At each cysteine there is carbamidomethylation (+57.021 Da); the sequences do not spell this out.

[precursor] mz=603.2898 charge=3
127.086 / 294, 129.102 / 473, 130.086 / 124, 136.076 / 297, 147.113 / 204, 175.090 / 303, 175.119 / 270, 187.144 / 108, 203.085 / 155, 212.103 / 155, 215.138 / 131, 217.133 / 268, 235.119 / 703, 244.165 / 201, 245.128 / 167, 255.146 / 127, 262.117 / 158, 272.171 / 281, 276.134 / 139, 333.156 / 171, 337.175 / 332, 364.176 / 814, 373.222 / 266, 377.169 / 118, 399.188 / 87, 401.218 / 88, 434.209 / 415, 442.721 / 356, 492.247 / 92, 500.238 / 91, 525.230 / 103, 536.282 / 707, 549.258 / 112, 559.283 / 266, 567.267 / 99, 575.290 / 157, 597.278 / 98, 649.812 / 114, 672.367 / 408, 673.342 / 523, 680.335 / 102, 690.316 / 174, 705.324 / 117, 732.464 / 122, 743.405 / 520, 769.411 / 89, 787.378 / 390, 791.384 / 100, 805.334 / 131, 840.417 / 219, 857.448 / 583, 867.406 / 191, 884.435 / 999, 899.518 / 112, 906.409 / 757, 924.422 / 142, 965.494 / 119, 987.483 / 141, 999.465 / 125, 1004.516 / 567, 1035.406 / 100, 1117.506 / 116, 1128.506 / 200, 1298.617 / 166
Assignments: 175.119 [y1]; 272.171 [y2]; 373.222 [y3]; 536.282 [y4]; 673.342 [y5]; 337.175 [y5++]; 787.378 [y6]; 884.435 [y7]; 442.721 [y7++]; 999.465 [y8]; 500.238 [y8++]; 1128.506 [y9]; 1298.617 [y11]; 649.812 [y11++]; 235.119 [b2]; 567.267 [b5]; 924.422 [b8]; 255.146 [y2-NH3]; 867.406 [y7-NH3]; 434.209 [y7-NH3++]; 705.324 [y12-NH3++]; 364.176 [b3-H2O]; 549.258 [b5-H2O]; 791.384 [b7-H2O]; 906.409 [b8-H2O]; 1117.506 [b10-H2O]; 597.278 [prec-H2O+++]; 212.103 [internal PN]; 217.133 [internal PF-CO]; 245.128 [internal PF]; 276.134 [internal FQ]; 333.156 [internal FQG]; 136.076 [imm Y]
Likeliest peptide: HPFQGIEDPNHYTPR, 99%
PTMs: none | Monoisotopic mass: 1806.8438 Da | Mass error: +2.1 ppm | Backbone bonds with an ion: 12 of 14 | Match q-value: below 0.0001 | From protein: CABIT domain-containing protein (MEDL_61815, A0A8S3V8K8) | Residues: 181-195 | Organism: Mytilus edulis | Observed mass: 1806.848 Da

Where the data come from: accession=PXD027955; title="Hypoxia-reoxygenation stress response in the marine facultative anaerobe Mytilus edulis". Derived from Mytilus edulis. The sample: material: digestive gland mitochondria; extract: phosphoprotein enrichment; treatment: hypoxia-reoxygenation (10 min anoxia, 15 min reoxygenation). Peptides were produced with trypsin as the protease. The spectra were recorded on Q Exactive.